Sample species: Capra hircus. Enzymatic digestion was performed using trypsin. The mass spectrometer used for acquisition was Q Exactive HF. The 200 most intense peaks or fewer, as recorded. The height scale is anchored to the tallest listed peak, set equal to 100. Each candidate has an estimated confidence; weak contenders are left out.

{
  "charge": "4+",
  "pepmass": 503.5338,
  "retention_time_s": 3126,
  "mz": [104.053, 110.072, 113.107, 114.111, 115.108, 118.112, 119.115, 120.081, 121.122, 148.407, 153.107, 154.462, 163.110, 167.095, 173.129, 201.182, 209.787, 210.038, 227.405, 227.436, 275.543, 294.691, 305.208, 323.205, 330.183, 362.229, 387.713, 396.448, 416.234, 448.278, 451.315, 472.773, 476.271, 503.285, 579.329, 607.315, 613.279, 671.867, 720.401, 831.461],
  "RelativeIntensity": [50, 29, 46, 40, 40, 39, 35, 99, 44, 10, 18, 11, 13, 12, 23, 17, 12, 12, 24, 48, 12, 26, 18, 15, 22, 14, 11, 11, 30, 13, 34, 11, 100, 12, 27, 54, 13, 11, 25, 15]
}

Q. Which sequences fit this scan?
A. (+304.21)-GNMLFSLIGEGHK(+304.21)
Match confidence: secure

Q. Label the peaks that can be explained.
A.
* 104.053 = immonium M
* 110.072 = immonium H
* 113.107 = reporter ion
* 114.111 = reporter ion
* 115.108 = reporter ion
* 118.112 = reporter ion
* 119.115 = reporter ion
* 121.122 = reporter ion
* 294.691 = y2++
* 323.205 = y3++
* 362.229 = b1
* 416.234 = y5++
* 448.278 = a2
* 451.315 = y1
* 472.773 = y6++
* 476.271 = b2
* 579.329 = a3
* 607.315 = b3
* 720.401 = b4
* 831.461 = y5

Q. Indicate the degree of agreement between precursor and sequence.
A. Since the calculated m/z is 503.5368, the error works out to -6.0 ppm.